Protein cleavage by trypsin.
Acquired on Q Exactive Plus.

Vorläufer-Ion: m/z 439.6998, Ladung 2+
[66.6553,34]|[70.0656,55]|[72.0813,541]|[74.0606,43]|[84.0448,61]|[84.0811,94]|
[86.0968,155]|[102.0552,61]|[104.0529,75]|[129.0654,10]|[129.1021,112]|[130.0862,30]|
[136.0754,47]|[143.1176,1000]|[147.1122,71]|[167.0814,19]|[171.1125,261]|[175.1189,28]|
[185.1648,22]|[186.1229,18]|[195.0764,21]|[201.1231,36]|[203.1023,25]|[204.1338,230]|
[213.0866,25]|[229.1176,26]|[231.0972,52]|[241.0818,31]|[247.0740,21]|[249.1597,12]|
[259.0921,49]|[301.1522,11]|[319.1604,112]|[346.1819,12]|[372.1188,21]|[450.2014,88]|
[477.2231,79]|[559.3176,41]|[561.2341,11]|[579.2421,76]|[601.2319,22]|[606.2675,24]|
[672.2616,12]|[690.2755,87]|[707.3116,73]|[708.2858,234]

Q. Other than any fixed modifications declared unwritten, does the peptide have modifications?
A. Yes. What should be reported: deamidation on N6.

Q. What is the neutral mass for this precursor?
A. 877.385 Da, which is the difference m/z − 1.00728 multiplied by 2.

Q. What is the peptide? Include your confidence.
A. {"AVEEMN(+0.98)GK": "99%"}

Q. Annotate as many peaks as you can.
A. [(72.0813, "immonium V"), (84.0448, "immonium E-H2O"), (84.0811, "immonium K-NH3"), (102.0552, "immonium E"), (104.0529, "immonium M"), (129.1021, "y1-H2O"), (130.0862, "y1-NH3"), (143.1176, "a2"), (147.1122, "y1"), (171.1125, "b2"), (186.1229, "y2-H2O"), (201.1231, "int. VE-CO"), (204.1338, "y2"), (229.1176, "int. VE"), (231.0972, "int. EE-CO"), (241.0818, "int. EE-H2O"), (247.0740, "int. MN(+0.98)"), (259.0921, "int. EE"), (301.1522, "y3-H2O"), (319.1604, "y3"), (450.2014, "y4"), (561.2341, "y5-H2O"), (579.2421, "y5"), (690.2755, "y6-H2O"), (708.2858, "y6")]

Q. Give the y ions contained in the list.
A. y1, y2, y3, y4, y5 and y6.

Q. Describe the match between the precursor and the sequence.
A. The calculated m/z comes out at 439.6998, for an error of -0.1 ppm.

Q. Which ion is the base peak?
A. At m/z 143.1176: a2, corresponding to the first 2 residues (AV), charge 1+, minus CO.

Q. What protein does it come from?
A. Polyadenylate-binding protein (Pabpc4, Q6PHQ9), residues 247 to 254; number of other genes with the same peptide: 1.